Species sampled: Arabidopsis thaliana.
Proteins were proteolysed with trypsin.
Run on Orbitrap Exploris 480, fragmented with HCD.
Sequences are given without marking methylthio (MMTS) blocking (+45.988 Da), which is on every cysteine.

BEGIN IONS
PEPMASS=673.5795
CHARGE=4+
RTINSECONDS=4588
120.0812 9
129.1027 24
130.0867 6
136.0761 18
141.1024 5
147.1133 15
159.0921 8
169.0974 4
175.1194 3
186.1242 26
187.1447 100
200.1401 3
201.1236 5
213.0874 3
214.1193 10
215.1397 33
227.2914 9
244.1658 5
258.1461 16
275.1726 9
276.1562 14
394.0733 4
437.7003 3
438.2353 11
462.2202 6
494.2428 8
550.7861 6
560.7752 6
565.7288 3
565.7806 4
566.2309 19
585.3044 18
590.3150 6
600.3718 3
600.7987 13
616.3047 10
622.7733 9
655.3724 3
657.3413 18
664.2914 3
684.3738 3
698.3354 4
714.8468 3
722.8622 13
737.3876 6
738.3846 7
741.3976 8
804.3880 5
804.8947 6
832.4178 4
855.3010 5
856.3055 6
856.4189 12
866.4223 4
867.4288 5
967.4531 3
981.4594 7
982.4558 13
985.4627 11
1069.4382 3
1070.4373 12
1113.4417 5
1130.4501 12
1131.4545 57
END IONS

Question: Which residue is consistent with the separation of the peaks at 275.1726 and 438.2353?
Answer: The distance between the peaks is 163.0627, which fits the residue mass of tyrosine (Y), 163.0633.

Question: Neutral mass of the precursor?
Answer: Applying (m/z − 1.00728) × 4 yields 2690.289 Da.

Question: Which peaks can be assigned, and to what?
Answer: 120.0812 Imm-F, 129.1027 y1-H2O, 130.0867 y1-NH3, 136.0761 Imm-Y, 147.1133 y1, 186.1242 a2, 200.1401 y2-H2O, 201.1236 y2-NH3, 214.1193 b2, 258.1461 y3-NH3, 275.1726 y3, 438.2353 y4, 585.3044 y5, 600.7987 b11^2, 657.3413 b12^2, 684.3738 y6, 722.8622 b13^2, 741.3976 y7, 804.3880 b14^2, 804.8947 b14^2 isotope, 856.4189 y8, 967.4531 y9-H2O, 985.4627 y9

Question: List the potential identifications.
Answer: NVLTQNGHQHAIMYVEDGVFYGAK 99%

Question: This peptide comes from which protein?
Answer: AT2G44210 protein (At2g44210, B9DGK6), residues 189 to 212; it is shared, with other genes numbering 3.

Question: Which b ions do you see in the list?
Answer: b2, b11, b12, b13 and b14.

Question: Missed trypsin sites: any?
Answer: No missed sites.

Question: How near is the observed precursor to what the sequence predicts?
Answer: By calculation the m/z is 673.5801, which means an error of -0.8 ppm.